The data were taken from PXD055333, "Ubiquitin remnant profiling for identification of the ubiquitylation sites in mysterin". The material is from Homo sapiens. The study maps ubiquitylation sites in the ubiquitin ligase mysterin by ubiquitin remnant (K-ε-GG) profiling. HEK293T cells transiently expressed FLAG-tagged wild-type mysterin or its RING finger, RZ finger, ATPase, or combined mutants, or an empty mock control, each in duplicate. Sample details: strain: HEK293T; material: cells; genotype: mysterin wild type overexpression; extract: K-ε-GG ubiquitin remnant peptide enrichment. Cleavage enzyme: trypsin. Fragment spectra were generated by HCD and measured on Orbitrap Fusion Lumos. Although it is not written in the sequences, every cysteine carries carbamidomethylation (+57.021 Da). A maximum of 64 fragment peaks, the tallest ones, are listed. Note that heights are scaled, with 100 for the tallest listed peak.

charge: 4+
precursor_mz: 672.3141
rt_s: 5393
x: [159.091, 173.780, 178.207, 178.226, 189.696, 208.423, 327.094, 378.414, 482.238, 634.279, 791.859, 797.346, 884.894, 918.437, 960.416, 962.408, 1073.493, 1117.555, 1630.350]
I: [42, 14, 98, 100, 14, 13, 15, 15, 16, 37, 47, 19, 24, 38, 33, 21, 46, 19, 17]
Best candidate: K[GG]NWFDLWSDGHLIYYDDQTR [0.90]
Molecular formula: C123H168N32O37; Monoisotopic mass: 2685.2248 Da; Mass error: +0.9 ppm; Share of listed intensity explained: 46%; Cleavages seen: 6 of 19; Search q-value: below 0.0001; Protein: Pleckstrin homology domain-containing family B member 2 (PLEKHB2, Q96CS7); Residues: 21-40; Measured neutral mass: 2685.227 Da
Explained peaks: 791.859 [y13(2+)], 1073.493 [y8], 159.091 [imm W], 918.437 [b6], 634.279 [y5], 960.416 [y7], 884.894 [y14(2+)], 797.346 [y6]